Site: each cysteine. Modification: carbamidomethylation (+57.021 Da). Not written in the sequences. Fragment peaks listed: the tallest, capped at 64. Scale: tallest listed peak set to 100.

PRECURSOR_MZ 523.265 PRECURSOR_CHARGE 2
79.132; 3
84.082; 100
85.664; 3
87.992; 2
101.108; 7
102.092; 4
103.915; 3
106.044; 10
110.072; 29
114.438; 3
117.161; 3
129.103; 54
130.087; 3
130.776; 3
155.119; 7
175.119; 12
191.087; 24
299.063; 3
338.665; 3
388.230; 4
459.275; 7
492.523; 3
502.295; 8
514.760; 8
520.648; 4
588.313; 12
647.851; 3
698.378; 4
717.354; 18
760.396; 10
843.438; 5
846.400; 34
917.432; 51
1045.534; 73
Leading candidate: KAEEEAAAAR, 0.90
Mods: none; Calculated monoisotopic mass: 1044.5200 Da; Bonds covered: 6 of 9; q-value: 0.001; From protein: Signal recognition particle protein (ffh, A0ABY3YXF2); Protein's organism: Streptomyces rimosus; Neutral mass: 1044.515 Da; Residues the ladder does not order: E5-A6
Ion assignments:
ion	m/z
y1	175.119
y4	388.230
y6	588.313
y7	717.354
y8	846.400
y9	917.432
a1	101.108
precursor-NH3 2+	514.760
precursor	1045.534
K-NH3 immonium	84.082

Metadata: Sampled organism(s): Streptomyces rimosus subsp. rimosus. Experimental condition: material: cells. Cleavage enzyme: trypsin. The measurements were made on Q Exactive HF. Charge deconvolution was applied to those fragments whose charge was readable.